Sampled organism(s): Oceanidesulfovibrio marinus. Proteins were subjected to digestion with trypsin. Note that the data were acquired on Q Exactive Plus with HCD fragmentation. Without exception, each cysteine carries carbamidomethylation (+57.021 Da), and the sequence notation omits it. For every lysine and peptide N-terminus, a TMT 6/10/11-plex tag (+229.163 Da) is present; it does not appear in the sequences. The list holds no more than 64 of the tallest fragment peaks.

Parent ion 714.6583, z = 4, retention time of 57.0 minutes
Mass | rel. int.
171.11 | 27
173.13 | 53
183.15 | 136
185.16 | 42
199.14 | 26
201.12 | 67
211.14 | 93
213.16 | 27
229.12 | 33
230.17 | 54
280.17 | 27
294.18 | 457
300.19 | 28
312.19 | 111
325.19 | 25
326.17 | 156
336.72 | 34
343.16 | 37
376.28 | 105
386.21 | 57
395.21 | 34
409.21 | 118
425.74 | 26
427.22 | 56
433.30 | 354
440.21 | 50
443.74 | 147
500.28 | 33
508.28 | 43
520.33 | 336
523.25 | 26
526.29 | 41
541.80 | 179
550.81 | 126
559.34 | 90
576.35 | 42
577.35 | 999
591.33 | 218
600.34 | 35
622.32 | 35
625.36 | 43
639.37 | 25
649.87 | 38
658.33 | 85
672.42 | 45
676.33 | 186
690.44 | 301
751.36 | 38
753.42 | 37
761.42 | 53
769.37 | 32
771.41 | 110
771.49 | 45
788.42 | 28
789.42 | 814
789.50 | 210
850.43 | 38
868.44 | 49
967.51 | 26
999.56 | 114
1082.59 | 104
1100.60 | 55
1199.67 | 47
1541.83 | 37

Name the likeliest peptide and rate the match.
EETSLPITVVENPLDTVVLGSGK (prob. 99%)

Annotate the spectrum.
y1: 376.28
y2: 433.30
y3: 520.33
y4: 577.35
y5: 690.44
y6: 789.50
b4: 676.33
b5: 789.42
b7: 999.56
b8: 1100.60
b9: 1199.67
b12: 1541.83
y4-H2O: 559.34
y4-H2O++: 280.17
y5-H2O: 672.42
y5-H2O++: 336.72
y6-H2O: 771.49
b4-H2O: 658.33
b5-H2O: 771.41
b8-H2O: 1082.59
a5: 761.42
internal LG: 171.11
internal SL-CO: 173.13
internal LP-CO: 183.15
internal VL-CO: 185.16
internal VV: 199.14
internal SL: 201.12
internal LP: 211.14
internal VL: 213.16
internal VE: 229.12
internal PIT-H2O: 294.18
internal TVV: 300.19
internal PIT: 312.19
internal NPL: 325.19
internal PLD: 326.17
internal VEN: 343.16
internal PLDT: 427.22
internal VENP: 440.21
internal PLDTV: 526.29
internal PLDTVV: 625.36
internal PITVVE: 639.37
whole tag: 230.17

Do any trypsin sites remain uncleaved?
No, none.

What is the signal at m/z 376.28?
m/z 376.28 corresponds to y1, i.e. the last residue (K), charge 1+.

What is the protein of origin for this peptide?
Cell shape-determining protein MreB (mreB, A0A6P1ZK34), residues 309 to 331.